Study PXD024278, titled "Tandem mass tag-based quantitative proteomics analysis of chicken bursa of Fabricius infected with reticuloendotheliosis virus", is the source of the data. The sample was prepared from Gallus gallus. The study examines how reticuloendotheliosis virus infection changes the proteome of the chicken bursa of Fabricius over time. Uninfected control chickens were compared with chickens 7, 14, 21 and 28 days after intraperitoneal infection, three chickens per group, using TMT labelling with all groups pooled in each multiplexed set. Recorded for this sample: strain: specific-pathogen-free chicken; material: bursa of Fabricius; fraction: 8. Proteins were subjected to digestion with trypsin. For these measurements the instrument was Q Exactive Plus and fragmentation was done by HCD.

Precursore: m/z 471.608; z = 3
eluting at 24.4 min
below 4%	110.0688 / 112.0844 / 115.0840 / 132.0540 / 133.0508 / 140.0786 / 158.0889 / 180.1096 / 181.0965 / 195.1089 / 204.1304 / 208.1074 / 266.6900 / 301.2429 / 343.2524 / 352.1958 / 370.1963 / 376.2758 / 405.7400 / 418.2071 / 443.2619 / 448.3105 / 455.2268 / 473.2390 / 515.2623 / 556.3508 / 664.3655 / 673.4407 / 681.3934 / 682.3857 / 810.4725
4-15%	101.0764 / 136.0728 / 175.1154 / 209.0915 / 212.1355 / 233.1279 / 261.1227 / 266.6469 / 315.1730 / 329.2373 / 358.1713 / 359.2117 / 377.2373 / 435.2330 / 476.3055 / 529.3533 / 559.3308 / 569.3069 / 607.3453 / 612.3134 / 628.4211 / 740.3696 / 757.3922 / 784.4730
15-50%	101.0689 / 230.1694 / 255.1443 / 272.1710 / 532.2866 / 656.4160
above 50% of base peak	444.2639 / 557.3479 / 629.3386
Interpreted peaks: 272.1710 is y2, 435.2330 is y3, 532.2866 is y4, 266.6469 is y4++, 629.3386 is y5, 315.1730 is y5++, 757.3922 is y6, 329.2373 is b1, 444.2639 is b2, 557.3479 is b3, 656.4160 is b4, 784.4730 is b5, 255.1443 is y2-NH3, 418.2071 is y3-NH3, 515.2623 is y4-NH3, 612.3134 is y5-NH3, 740.3696 is y6-NH3, 301.2429 is a1, 529.3533 is a3, 628.4211 is a4, 233.1279 is int PY-CO, 261.1227 is int PY, 455.2268 is int PPYP, 136.0728 is Imm-Y, 230.1694 is tag ion
Likeliest peptide: [TMT6plex]-VDLVQPPYPR (near certain)
PTMs: a TMT 6/10/11-plex tag on the N-terminus | Formula: C63[13C]4H106N15[15N]O17 | Bond coverage: 8 of 9 | Protein: Vitronectin (VTN, O12945)